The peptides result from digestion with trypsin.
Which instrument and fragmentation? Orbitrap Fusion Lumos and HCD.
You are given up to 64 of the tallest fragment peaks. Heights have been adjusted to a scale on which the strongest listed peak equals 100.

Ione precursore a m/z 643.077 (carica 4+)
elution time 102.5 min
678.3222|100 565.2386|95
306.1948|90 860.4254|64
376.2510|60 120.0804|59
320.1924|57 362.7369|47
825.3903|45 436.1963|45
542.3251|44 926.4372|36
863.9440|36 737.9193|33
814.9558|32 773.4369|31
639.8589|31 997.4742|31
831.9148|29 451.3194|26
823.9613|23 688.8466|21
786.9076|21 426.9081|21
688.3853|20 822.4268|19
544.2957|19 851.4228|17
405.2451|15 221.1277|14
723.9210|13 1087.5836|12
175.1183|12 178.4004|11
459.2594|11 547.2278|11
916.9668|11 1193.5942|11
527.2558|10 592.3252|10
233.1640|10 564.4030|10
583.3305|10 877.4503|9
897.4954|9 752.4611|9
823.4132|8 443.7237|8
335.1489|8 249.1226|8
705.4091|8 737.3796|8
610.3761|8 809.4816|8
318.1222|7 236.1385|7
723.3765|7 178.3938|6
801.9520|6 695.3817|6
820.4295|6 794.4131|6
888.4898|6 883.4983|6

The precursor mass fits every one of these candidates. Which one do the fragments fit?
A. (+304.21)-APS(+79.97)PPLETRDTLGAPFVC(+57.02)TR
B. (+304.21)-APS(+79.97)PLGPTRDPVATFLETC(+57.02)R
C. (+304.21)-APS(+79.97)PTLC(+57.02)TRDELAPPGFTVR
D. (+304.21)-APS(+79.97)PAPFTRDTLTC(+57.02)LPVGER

Option B. Count the b and y ions that match: 6 for A, 17 for B, 4 for C and 3 for D.

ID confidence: very high
Peak identities: [(120.0804, "immonium F"), (175.1183, "y1"), (221.1277, "internal TF-CO"), (249.1226, "internal TF"), (318.1222, "y2-NH3"), (335.1489, "y2"), (376.2510, "b1"), (436.1963, "y3"), (542.3251, "b3-H3PO4"), (547.2278, "y4-H2O"), (565.2386, "y4"), (639.8589, "b10-H3PO4²⁺"), (678.3222, "y5"), (688.3853, "b11-H3PO4²⁺"), (688.8466, "b10²⁺"), (737.3796, "b11²⁺"), (737.9193, "b12-H3PO4²⁺"), (752.4611, "b5-H3PO4"), (773.4369, "b13-H3PO4²⁺"), (786.9076, "b12²⁺"), (809.4816, "b6-H3PO4"), (822.4268, "b13²⁺"), (823.9613, "b14-H3PO4²⁺"), (825.3903, "y6"), (831.9148, "y14²⁺"), (851.4228, "y15-H2O²⁺"), (860.4254, "y15²⁺"), (863.9440, "b14-H2O²⁺"), (897.4954, "b15-H3PO4²⁺"), (916.9668, "y16²⁺"), (926.4372, "y7"), (997.4742, "y8"), (1193.5942, "y10")]